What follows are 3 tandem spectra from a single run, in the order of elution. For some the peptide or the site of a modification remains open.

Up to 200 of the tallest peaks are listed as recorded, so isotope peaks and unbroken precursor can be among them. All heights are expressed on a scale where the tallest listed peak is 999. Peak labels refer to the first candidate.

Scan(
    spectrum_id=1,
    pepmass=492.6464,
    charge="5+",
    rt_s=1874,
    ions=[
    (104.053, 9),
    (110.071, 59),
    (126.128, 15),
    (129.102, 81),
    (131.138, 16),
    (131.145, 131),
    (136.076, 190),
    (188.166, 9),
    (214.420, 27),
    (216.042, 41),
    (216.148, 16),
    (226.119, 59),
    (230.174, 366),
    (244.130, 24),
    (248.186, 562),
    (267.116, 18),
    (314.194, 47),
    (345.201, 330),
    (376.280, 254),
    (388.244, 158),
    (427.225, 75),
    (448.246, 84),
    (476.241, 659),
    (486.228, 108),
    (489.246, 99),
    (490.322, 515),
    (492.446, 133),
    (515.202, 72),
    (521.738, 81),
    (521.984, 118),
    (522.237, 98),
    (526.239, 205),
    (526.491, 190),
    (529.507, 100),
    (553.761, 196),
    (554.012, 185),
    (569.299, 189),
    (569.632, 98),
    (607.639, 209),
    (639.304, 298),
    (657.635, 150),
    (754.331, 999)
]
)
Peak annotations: 104.053 M immonium, 110.071 H immonium, 126.128 reporter, 131.138 reporter, 131.145 reporter, 136.076 Y immonium, 216.042 Y(ph) immonium, 314.194 y3 2+, 345.201 b1, 376.280 y1, 448.246 a2, 476.241 b2, 489.246 precursor-NH3 5+, 490.322 y2, 569.299 y9 3+, 569.632 y9 3+ isotope, 607.639 y10 3+, 639.304 b3, 754.331 b4
First choice: [+229.1629]-DMYDK[+229.1629]EYY[+79.9663]SVHNK[+229.1629] (prob. 0.45); or [+229.1629]-DMYDK[+229.1629]EY[+79.9663]YSVHNK[+229.1629] (prob. 0.40); or [+229.1629]-DMYDK[+229.1629]EYYS[+79.9663]VHNK[+229.1629] (prob. 0.10)

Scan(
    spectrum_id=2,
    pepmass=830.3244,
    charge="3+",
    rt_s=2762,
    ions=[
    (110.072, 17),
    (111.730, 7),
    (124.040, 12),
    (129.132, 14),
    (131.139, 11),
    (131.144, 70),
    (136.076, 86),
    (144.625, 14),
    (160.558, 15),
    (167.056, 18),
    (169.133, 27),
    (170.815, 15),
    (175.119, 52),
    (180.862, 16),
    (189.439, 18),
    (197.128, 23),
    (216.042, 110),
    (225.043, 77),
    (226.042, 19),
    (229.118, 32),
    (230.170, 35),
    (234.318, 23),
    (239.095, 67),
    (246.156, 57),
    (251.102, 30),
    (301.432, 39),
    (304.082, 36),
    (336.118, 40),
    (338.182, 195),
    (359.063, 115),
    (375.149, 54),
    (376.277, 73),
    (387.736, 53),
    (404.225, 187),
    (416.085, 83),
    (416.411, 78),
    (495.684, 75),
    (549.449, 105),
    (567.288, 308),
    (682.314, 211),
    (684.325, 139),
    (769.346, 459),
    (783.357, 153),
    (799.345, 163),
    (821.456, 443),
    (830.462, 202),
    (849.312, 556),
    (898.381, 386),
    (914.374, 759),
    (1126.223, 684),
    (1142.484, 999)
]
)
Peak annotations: 129.132 reporter, 131.139 reporter, 131.144 reporter, 136.076 Y immonium, 175.119 y1, 216.042 Y(ph) immonium, 229.118 int DL, 230.170 whole tag, 246.156 y2, 336.118 int GYD, 359.063 int DY[+79.9663], 404.225 y4, 416.085 int DY[+79.9663]G, 567.288 y5, 682.314 y6, 684.325 b4, 769.346 y7, 799.345 b5, 914.374 b6, 1142.484 b8
First choice: [+229.1629]-SM[+15.9949]GYDDLDY[+79.9663]GM[+15.9949]MSDYGTAR (prob. 0.95)
Theoretical neutral mass: 2487.9473 Da
Precursor mass error: +1.6 ppm
Stretches of unproven order: S1-Y4, L7-D8, Y9-M12, G16-T17

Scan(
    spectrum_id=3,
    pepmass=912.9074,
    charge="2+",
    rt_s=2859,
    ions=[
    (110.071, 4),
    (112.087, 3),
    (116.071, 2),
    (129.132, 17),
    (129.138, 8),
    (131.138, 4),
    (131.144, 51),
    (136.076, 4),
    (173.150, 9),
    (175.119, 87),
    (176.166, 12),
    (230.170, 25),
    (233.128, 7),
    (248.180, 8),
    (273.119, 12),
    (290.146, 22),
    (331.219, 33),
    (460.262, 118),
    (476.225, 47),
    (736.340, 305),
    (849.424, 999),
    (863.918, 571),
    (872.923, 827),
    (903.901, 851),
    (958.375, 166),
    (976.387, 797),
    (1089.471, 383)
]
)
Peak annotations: 112.087 R-NH3 immonium, 129.132 reporter, 129.138 reporter, 131.138 reporter, 131.144 reporter, 136.076 Y immonium, 175.119 y1, 230.170 whole tag, 273.119 y2-NH3, 290.146 y2, 331.219 b1, 460.262 b2, 476.225 y3, 736.340 y5, 849.424 y6, 863.918 precursor-H3PO4 2+, 903.901 precursor-H2O 2+, 958.375 b6-H2O, 976.387 b6, 1089.471 b7
First choice: [+229.1629]-TEGTY[+79.9663]DLPYWDR (prob. 0.98)
Theoretical neutral mass: 1823.7970 Da
Precursor mass error: +1.8 ppm
Stretches of unproven order: G3-D6, P8-Y9

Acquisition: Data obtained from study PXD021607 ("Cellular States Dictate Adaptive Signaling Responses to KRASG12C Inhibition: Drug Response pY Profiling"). organism=Homo sapiens. The study asks how KRAS G12C mutant lung cancer cell lines adapt their signaling after short-term treatment with the covalent KRAS G12C inhibitor ARS-1620. Phosphotyrosine peptides from untreated and treated cell lines were enriched, TMT-multiplexed and profiled to compare signaling between epithelial and mesenchymal subtypes. Sample details: material: KRAS G12C lung cancer cell lines; genotype: KRAS G12C; extract: phosphotyrosine peptide enrichment (anti-pY-1000 and IMAC). Protease for the digest: trypsin. The instrument was Q Exactive.